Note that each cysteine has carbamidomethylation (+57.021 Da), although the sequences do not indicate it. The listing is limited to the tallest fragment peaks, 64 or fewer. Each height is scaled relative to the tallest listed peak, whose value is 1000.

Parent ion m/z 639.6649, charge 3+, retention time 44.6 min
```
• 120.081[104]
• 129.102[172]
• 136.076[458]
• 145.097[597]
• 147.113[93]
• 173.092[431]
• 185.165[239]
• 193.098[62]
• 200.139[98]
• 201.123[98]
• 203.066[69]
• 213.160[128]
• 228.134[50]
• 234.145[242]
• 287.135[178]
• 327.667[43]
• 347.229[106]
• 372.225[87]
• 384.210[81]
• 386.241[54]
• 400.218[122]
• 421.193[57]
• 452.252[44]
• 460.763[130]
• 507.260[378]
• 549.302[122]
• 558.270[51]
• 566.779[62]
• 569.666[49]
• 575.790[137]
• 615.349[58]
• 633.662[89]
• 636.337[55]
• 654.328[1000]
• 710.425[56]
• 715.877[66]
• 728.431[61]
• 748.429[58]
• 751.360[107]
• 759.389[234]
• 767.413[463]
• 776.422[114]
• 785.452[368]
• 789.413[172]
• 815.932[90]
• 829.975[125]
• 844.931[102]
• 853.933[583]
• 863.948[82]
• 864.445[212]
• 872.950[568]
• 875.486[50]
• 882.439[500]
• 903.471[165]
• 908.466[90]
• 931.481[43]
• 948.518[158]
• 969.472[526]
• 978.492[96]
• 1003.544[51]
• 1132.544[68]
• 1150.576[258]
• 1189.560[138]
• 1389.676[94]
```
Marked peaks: [(147.113, "y1 +K"), (234.145, "y2 +S"), (347.229, "y3 +L"), (507.260, "y4 +C"), (654.328, "y5 +F"), (327.667, "y5^2"), (767.413, "y6 +L"), (384.210, "y6^2"), (882.439, "y7 +D"), (969.472, "y8 +S"), (1132.544, "y9 +Y"), (1189.560, "y10 +G"), (1389.676, "y12 +SL"), (759.389, "y13^2 +K"), (815.932, "y14^2 +I"), (872.950, "y15^2 +N"), (908.466, "y16^2 +A"), (173.092, "b2 +TA"), (287.135, "b3 +N"), (400.218, "b4 +I"), (615.349, "b6 +KS"), (728.431, "b7 +L"), (785.452, "b8 +G"), (948.518, "b9 +Y"), (1150.576, "b11 +SD"), (575.790, "b11^2"), (129.102, "y1-18"), (863.948, "y15-18^2"), (710.425, "b7-18"), (931.481, "b9-17"), (145.097, "a2"), (372.225, "a4"), (633.662, "precursor-18^3"), (200.139, "NI-28 internal"), (201.123, "SL internal"), (203.066, "SD internal"), (228.134, "NI internal"), (386.241, "KSLG internal"), (421.193, "LFC internal"), (120.081, "immonium F"), (136.076, "immonium Y")]
Top candidate: TANIKSLGYSDLFCLSK
Estimated confidence: 0.99
Mods: only the fixed ones
Formula: C85H137N21O27S
Mass error: +0.8 ppm
Matched intensity: 75%
Neutral mass: 1915.973 Da
Residues the ladder does not order: none

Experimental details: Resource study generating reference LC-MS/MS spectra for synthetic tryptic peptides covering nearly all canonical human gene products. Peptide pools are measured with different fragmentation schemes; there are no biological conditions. Sample details: run type: standard. Fragmented using HCD. These are synthetic peptides, not a digest.